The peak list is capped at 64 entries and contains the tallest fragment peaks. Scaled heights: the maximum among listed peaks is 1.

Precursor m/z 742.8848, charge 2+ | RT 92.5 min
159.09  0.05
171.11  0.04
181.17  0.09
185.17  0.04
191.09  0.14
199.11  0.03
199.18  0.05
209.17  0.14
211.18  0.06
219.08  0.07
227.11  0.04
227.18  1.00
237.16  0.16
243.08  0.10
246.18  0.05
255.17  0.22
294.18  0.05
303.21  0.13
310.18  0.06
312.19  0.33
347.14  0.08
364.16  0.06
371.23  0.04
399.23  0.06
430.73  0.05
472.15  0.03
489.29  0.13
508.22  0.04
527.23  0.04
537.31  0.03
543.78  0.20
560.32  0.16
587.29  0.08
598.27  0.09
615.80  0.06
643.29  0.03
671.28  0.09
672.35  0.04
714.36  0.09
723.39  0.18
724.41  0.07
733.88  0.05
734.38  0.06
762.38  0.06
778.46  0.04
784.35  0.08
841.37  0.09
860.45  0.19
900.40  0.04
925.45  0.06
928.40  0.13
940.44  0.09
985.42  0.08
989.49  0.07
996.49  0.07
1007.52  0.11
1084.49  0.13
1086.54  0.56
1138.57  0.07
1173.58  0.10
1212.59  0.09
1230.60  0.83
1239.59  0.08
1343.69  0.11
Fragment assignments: 246.18 = y2 +VK; 303.21 = y3 +G; 489.29 = y4 +W; 560.32 = y5 +A; 723.39 = y6 +Y; 860.45 = y7 +H; 430.73 = y7++; 989.49 = y8 +E; 1086.54 = y9 +P; 543.78 = y9++; 1173.58 = y10 +S; 587.29 = y10++; 1230.60 = y11 +G; 615.80 = y11++; 1343.69 = y12 +I; 255.17 = b2 +[Acetyl]-VI; 312.19 = b3 +G; 399.23 = b4 +S; 762.38 = b7 +PEH; 925.45 = b8 +Y; 996.49 = b9 +A; 1239.59 = b11 +WG; 1212.59 = y11-H2O; 237.16 = b2-H2O; 294.18 = b3-H2O; 227.18 = a2; 371.23 = a4; 734.38 = a7; 733.88 = p-H2O++; 171.11 = internal IG; 199.11 = internal PE-CO; 227.11 = internal PE; 364.16 = internal PEH; 527.23 = internal PEHY; 598.27 = internal PEHYA; 784.35 = internal PEHYAW; 159.09 = imm W
Likeliest peptide: [Acetyl]-VIGSPEHYAWGVK (prob. 75%)

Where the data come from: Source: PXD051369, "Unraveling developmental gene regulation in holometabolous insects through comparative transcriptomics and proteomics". The sample material stems from Bombyx mori. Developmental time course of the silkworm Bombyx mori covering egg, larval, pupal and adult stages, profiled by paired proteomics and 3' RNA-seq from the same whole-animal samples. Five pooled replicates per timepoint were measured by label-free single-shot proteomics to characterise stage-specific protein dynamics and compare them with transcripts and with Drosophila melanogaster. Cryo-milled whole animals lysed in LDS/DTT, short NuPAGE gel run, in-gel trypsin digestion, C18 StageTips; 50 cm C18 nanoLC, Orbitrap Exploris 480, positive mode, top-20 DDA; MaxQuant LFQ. Sample details: material: whole animal; time: egg, freshly laid (white); stage: egg. Digestion was done with trypsin. Note that the data were acquired on Orbitrap Exploris 480 with HCD fragmentation.